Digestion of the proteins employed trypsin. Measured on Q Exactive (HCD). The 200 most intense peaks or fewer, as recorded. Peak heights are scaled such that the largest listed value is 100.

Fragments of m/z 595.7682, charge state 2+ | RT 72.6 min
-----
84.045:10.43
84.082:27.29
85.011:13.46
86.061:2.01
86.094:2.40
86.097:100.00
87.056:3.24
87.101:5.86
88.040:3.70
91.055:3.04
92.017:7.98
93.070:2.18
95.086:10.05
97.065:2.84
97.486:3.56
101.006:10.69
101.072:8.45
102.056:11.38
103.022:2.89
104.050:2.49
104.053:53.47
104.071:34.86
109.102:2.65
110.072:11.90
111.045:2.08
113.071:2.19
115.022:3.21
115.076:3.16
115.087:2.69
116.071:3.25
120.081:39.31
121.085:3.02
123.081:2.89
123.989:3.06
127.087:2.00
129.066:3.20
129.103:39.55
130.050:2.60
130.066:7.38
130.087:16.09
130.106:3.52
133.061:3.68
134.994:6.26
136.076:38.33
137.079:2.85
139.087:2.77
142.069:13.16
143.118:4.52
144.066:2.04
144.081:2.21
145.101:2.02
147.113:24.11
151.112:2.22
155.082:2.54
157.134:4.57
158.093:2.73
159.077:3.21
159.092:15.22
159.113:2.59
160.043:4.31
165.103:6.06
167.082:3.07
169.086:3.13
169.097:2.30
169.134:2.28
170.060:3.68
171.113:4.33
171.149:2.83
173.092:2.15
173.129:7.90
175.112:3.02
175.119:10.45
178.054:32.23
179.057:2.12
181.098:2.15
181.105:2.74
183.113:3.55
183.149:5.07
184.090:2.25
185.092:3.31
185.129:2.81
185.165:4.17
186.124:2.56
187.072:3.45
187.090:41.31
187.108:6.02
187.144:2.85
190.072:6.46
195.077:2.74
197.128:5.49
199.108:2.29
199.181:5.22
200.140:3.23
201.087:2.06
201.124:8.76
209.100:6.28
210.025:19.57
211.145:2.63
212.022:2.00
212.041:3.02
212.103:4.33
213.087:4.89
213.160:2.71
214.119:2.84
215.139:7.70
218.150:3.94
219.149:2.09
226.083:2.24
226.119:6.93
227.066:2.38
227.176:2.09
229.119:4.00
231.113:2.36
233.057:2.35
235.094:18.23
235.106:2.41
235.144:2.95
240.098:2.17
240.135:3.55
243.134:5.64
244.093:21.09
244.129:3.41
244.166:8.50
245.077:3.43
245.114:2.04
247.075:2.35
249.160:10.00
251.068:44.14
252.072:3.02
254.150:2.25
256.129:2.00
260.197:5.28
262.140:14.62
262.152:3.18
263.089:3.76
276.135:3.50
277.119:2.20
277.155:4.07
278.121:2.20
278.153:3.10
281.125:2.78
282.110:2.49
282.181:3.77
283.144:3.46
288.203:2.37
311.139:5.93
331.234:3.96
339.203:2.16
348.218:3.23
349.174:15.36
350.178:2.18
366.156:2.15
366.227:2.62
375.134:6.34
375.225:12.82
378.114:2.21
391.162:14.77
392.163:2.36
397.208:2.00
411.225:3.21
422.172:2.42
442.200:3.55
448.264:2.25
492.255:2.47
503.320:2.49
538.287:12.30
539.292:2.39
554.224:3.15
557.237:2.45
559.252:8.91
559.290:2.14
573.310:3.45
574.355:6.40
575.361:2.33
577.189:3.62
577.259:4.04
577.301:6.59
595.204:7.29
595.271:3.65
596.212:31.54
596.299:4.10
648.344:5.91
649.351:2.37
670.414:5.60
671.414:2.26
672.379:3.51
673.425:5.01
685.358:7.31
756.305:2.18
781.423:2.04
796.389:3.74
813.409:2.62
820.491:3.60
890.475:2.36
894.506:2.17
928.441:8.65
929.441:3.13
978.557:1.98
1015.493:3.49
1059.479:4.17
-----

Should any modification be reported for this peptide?
None.

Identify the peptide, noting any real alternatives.
MMDQFYLDK
How sure: 99%

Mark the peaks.
84.045 = imm. Q-NH3, 84.082 = imm. K-NH3, 86.097 = imm. L/I, 87.101 = imm. L/I 13C, 88.040 = imm. D, 101.072 = imm. Q, 104.053 = imm. M, 120.081 = imm. F, 121.085 = imm. F 13C, 129.103 = y1-H2O, 130.087 = y1-NH3, 136.076 = imm. Y, 137.079 = imm. Y 13C, 147.113 = y1, 235.094 = a2, 244.129 = y2-H2O, 245.077 = b2-H2O, 245.114 = y2-NH3, 262.140 = y2, 263.089 = b2, 375.134 = internal MDQ, 375.225 = y3, 378.114 = b3, 391.162 = internal DQF, 392.163 = internal DQF 13C, 538.287 = y4, 539.292 = y4 13C, 554.224 = internal DQFY, 685.358 = y5, 796.389 = y6-NH3, 813.409 = y6, 928.441 = y7, 929.441 = y7 13C, 1059.479 = y8

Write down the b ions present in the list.
b2 and b3.

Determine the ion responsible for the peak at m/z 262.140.
m/z 262.140 is identified as y2, representing the last 2 residues (DK), charge 1+.